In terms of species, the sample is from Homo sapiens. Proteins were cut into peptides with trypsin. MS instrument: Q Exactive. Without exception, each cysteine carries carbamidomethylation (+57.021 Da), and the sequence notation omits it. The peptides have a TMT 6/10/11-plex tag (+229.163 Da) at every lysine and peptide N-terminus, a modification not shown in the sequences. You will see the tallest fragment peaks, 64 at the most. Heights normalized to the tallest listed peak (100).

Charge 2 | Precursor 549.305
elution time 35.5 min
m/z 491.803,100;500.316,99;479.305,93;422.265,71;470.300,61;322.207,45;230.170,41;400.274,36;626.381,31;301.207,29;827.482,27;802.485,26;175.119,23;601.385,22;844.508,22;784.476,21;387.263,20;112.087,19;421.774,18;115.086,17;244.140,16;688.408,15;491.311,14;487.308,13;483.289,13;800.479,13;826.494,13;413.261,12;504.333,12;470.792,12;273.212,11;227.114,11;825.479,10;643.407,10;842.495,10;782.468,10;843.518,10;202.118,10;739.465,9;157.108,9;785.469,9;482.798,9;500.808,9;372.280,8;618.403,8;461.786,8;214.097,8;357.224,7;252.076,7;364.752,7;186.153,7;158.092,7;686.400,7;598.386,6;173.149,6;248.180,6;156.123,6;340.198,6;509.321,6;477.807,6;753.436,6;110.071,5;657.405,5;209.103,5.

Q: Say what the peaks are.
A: 112.087 -> Imm-R-NH3, 157.108 -> y1-H2O, 158.092 -> y1-NH3, 175.119 -> y1, 230.170 -> intact tag, 244.140 -> y2-H3PO4, 273.212 -> a1, 301.207 -> b1, 322.207 -> b4^2+, 357.224 -> y3-H3PO4, 372.280 -> a2, 400.274 -> b2, 413.261 -> b6-H3PO4^2+, 487.308 -> b3, 500.316 -> parent-H3PO4^2+, 626.381 -> b4-NH3, 643.407 -> b4, 739.465 -> b5-NH3

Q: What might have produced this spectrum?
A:
1) AVSRLS[+79.9663]R: firm

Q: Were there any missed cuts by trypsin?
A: It contains 1, located after R4.

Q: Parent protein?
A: AP-2 complex subunit alpha-1 (AP2A1, O95782), residues 229 to 235 (shared; other genes: 2).

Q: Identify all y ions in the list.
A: y1.

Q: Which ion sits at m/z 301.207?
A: Peak m/z 301.207 -> b1: the first residue (A), charge 1+.